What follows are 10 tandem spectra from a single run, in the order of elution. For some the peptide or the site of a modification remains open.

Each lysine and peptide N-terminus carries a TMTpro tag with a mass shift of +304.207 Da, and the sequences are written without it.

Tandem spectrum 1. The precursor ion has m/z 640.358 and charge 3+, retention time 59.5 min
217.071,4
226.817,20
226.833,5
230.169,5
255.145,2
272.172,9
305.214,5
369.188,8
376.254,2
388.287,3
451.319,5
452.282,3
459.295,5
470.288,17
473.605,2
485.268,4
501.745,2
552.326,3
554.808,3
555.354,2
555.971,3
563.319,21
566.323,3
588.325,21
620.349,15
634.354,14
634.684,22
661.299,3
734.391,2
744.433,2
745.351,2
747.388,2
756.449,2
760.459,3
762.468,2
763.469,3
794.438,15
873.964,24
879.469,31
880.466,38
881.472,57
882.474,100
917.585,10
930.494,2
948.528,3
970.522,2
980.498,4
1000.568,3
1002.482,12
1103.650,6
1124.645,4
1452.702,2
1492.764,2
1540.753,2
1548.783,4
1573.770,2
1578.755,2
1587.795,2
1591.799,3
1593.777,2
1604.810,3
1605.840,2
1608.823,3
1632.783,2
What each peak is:
ion	m/z
y2	272.172
y5	917.585
y5(2+)	459.295
y7(2+)	563.319
y10(2+)	734.391
b1	452.282
b2	566.323
b4	794.438
b6	1002.482
y2-NH3	255.145
y3-NH3	369.188
y7-NH3(2+)	554.808
parent-H2O(3+)	634.354
parent-NH3(3+)	634.684
tag ion	305.214
Ranking:
- FNIDADKVNPR + a sodium ion in place of a proton (+21.982 Da) (site open) | 0.90

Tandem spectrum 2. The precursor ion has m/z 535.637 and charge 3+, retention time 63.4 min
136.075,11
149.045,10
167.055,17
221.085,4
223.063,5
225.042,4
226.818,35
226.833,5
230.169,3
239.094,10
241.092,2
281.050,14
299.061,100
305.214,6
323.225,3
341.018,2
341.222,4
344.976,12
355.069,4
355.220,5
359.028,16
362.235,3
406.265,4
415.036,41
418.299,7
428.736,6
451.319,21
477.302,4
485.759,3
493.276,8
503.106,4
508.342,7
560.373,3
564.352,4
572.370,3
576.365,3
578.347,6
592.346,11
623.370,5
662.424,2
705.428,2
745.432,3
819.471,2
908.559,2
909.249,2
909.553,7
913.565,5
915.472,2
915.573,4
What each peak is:
ion	m/z
y1	451.319
y2	508.342
y3	623.370
b1	362.235
b2	493.276
b3	592.346
b4	705.428
b5	819.471
a3	564.352
immonium Y	136.075
tag ion	305.214
Ranking:
- GMVLNYN[+0.9840]GK | 0.90

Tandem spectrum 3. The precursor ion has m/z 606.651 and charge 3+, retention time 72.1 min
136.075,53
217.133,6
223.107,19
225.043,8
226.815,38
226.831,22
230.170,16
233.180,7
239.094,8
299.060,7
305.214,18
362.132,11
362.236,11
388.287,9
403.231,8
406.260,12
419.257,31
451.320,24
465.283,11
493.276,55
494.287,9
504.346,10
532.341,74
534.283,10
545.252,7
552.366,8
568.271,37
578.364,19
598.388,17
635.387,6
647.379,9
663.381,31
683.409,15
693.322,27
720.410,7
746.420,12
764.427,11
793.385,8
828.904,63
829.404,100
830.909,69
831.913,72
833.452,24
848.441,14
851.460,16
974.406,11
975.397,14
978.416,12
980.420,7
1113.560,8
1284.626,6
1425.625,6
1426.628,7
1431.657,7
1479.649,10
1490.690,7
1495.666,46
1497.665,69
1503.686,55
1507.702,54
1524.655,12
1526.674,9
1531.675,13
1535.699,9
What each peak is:
ion	m/z
y1	451.320
y2	552.366
y3	683.409
y8	1284.626
b1	406.260
b5	851.460
b5-H2O	833.452
tag ion	305.214
Ranking:
- TQVSMFDMTK plus a sodium ion in place of a proton (+21.982 Da), site not determined | 0.40

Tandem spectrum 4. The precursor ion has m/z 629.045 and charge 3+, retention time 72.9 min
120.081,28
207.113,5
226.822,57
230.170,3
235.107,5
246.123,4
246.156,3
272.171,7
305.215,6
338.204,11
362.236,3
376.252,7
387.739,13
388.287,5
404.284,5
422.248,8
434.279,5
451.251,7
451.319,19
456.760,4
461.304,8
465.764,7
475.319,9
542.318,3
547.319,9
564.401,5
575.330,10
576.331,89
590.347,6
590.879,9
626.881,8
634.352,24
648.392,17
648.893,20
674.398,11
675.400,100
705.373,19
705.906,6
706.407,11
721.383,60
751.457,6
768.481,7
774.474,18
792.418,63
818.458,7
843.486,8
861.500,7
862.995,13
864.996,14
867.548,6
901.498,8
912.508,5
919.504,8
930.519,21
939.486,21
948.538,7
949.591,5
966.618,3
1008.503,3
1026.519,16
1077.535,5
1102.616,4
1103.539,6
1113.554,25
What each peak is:
ion	m/z
y2	272.171
y4	542.318
y6	768.481
y7	867.548
y7(2+)	434.279
y8	966.618
y10(2+)	590.879
y11(2+)	648.392
y12(2+)	705.906
b1	376.252
b2	475.319
b3	590.347
b4	705.373
b5	818.458
b6	919.504
y6-NH3	751.457
y8-NH3	949.591
b6-H2O	901.498
tag ion	305.215
y11(2+) isotope	648.893
Ranking:
- AVN[+0.9840]DLTVVILNRPR | 0.99
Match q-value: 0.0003 | Organism: Bdellovibrio bacteriovorus

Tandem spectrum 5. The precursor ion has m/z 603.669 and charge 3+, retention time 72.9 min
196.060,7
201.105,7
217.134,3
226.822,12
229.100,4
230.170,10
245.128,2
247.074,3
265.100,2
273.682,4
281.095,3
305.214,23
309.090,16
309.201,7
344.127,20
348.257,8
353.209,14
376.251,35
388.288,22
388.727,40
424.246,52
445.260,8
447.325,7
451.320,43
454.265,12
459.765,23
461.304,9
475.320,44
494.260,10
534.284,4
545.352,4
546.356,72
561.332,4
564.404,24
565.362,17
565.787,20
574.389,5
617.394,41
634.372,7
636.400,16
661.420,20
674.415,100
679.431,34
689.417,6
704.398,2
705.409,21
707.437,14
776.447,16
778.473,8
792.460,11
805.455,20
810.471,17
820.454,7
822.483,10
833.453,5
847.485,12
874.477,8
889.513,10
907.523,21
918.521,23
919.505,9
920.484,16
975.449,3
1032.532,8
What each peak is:
ion	m/z
y1	451.320
y2	564.404
y3	679.431
y4	810.471
y5	907.523
y5(2+)	454.265
b1	376.251
b2	475.320
b3	546.356
b4	617.394
b5	674.415
b6	805.455
y3-H2O	661.420
y4-H2O	792.460
y5-H2O	889.513
y5-H2O(2+)	445.260
y6-NH3(2+)	494.260
a1	348.257
a2	447.325
int. PM-CO	201.105
int. PM	229.100
int. MD	247.074
int. PMD	344.127
tag ion	305.214
Ranking:
- AVAAGMN[-17.0265]PMDLK | 0.90
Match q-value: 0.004

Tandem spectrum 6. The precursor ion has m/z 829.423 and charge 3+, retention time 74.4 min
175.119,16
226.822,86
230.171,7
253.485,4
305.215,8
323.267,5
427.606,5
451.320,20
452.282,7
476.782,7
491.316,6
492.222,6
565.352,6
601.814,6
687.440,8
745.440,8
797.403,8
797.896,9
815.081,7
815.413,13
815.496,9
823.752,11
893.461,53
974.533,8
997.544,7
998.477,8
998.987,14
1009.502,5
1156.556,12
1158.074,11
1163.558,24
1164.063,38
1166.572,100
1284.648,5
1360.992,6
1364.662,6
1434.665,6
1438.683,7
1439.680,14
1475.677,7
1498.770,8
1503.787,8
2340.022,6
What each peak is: none made
Ranking: none found

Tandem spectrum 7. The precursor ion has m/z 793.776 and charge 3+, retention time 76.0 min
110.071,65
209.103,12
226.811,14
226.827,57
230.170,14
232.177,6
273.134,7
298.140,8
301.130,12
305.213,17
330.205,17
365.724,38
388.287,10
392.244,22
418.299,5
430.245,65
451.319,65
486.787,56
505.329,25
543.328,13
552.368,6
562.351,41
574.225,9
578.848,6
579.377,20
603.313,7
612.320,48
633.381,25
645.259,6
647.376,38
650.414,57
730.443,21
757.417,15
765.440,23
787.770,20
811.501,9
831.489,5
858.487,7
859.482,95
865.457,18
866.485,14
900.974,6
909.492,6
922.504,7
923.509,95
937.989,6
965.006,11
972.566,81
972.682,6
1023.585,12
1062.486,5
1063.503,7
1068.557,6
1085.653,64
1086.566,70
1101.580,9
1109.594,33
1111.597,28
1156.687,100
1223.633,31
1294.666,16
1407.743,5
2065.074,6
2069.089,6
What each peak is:
ion	m/z
y1	451.319
y2	579.377
y3	650.414
y4	765.440
y5	866.485
y6	923.509
y7	1086.566
y8	1223.633
y8(2+)	612.320
y9	1294.666
y10	1407.743
y14(2+)	909.492
y15(2+)	937.989
b1	392.244
b2	505.329
b3	562.351
b5	730.443
b6	859.482
b7	972.566
b8	1085.653
b9	1156.687
b10(2+)	647.376
b12(2+)	757.417
b14(2+)	865.457
b15(2+)	900.974
b16(2+)	965.006
y3-NH3	633.381
y7-H2O	1068.557
y8-H2O(2+)	603.313
a6	831.489
parent-H2O(3+)	787.770
int. AH	209.103
int. HY-CO	273.134
int. PAE	298.140
int. HY	301.130
immonium H	110.071
tag ion	305.213
Ranking:
- SLGPAELLAHYGTDAQK | 0.99
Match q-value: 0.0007 | Organism: Bdellovibrio bacteriovorus

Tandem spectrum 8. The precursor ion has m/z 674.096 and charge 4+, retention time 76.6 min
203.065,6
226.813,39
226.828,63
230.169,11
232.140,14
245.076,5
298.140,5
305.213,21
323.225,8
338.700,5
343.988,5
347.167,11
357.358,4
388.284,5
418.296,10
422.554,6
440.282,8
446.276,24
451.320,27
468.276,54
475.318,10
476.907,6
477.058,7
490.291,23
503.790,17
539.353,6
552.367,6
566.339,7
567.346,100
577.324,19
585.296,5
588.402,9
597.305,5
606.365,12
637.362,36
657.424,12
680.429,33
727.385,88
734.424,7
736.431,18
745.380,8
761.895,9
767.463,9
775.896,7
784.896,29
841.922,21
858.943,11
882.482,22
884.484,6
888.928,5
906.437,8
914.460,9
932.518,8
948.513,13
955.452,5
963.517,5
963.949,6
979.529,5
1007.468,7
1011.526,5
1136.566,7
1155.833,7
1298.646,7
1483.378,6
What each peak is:
ion	m/z
y4(2+)	446.276
y5(2+)	503.790
y6(2+)	577.324
y9(2+)	727.385
y10(2+)	784.896
y11(2+)	841.922
y12(2+)	906.437
y13(2+)	963.949
y14(2+)	1007.468
b1	468.276
b2	567.346
b3	680.429
b4	767.463
b5	882.482
b6	1011.526
y10-H2O(2+)	775.896
a1	440.282
a2	539.353
int. SD	203.065
int. DE	245.076
tag ion	305.213
Ranking:
- YVLSDENN[+0.9840]GGWFDKFHR | 0.98
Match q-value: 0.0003 | Organism: Bdellovibrio bacteriovorus

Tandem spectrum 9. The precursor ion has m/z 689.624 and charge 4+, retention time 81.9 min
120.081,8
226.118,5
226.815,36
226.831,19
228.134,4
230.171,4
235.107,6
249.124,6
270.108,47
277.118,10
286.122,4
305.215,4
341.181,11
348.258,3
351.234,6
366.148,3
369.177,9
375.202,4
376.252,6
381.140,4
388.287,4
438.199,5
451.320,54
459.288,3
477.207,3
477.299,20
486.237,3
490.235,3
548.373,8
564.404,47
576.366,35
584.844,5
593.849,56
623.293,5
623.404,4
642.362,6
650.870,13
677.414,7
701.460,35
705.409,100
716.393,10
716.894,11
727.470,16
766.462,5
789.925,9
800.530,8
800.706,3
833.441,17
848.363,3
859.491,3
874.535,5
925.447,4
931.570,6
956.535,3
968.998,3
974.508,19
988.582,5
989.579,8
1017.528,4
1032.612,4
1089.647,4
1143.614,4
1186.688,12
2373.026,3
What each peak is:
ion	m/z
y1	451.320
y2	564.404
y3	701.460
y3(2+)	351.234
y4	800.530
y5	931.570
y6	1032.612
y7	1089.647
y8	1186.688
y8(2+)	593.849
y9(2+)	650.870
y10(2+)	716.393
y11(2+)	789.925
y12(2+)	833.441
y15(2+)	968.998
b1	376.252
b2	477.299
b3	576.366
b4	705.409
y8-H2O(2+)	584.844
y9-NH3(2+)	642.362
b2-H2O	459.288
a1	348.258
a3	548.373
a4	677.414
int. SF	235.107
int. SFM	366.148
int. PGTMV	486.237
int. PGTMVH	623.293
immonium F	120.081
tag ion	305.215
y10(2+) isotope	716.894
Ranking:
- ATVEP[+15.9949]GDVSFMNPGTMVHLK selected as M+1 | 0.85
Organism: Bdellovibrio bacteriovorus

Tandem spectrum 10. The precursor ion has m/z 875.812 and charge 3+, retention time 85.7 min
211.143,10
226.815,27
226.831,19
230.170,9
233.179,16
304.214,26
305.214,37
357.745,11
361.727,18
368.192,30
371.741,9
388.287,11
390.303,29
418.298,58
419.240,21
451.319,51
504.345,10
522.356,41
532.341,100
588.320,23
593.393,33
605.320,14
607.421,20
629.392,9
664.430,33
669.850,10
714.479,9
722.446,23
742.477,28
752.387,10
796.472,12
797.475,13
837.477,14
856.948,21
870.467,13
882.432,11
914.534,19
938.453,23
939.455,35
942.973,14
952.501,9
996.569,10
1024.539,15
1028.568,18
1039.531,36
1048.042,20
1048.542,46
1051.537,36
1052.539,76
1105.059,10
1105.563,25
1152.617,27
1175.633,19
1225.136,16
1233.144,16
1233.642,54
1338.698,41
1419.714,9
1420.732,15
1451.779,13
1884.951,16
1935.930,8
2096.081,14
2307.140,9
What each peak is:
ion	m/z
y1	451.319
y2	522.356
y3	593.393
y4	664.430
b3	605.320
b4	752.387
b6	938.453
b7	1051.537
y2-H2O	504.345
tag ion	305.214
b6 isotope	939.455
b7 isotope	1052.539
Ranking:
- DGQFEGLPVGNPIAQMAAAK selected as M+3 | 0.60
- DGQFEGLPVGN[+0.9840]PIAQMAAAK selected as M+2 | 0.25
A deamidated peptide is hard to tell from a heavier isotope of the unmodified one.
Organism: Bdellovibrio bacteriovorus

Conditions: Proteins were proteolysed with trypsin. Acquisition was done on Orbitrap Fusion Lumos.